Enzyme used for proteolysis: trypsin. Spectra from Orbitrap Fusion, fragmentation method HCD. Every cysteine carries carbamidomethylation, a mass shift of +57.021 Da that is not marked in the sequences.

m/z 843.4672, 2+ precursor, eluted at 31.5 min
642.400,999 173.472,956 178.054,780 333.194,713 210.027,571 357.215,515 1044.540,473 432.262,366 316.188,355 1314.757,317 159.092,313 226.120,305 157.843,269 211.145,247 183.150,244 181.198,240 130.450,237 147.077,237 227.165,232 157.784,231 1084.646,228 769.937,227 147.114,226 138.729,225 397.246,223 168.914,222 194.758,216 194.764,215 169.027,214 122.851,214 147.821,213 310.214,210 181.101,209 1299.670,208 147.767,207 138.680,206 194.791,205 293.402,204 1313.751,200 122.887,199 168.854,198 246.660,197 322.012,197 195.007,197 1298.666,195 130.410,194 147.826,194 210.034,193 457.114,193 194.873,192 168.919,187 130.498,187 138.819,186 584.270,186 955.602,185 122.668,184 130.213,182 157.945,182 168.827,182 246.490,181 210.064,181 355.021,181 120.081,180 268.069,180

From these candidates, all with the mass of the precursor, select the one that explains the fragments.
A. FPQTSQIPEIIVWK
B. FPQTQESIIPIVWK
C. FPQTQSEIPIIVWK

Best fit: B

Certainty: 99%
Peak labels:
m/z 147.114: y1
m/z 333.194: y2
m/z 432.262: y3
m/z 642.400: y5
m/z 955.602: y8
m/z 1084.646: y9
m/z 1313.751: y11
m/z 769.937: y13 2+
m/z 1044.540: b9
m/z 310.214: internal PIV
m/z 584.270: internal PQTQE
m/z 120.081: imm(F)
m/z 159.092: imm(W)
m/z 1314.757: y11 M+1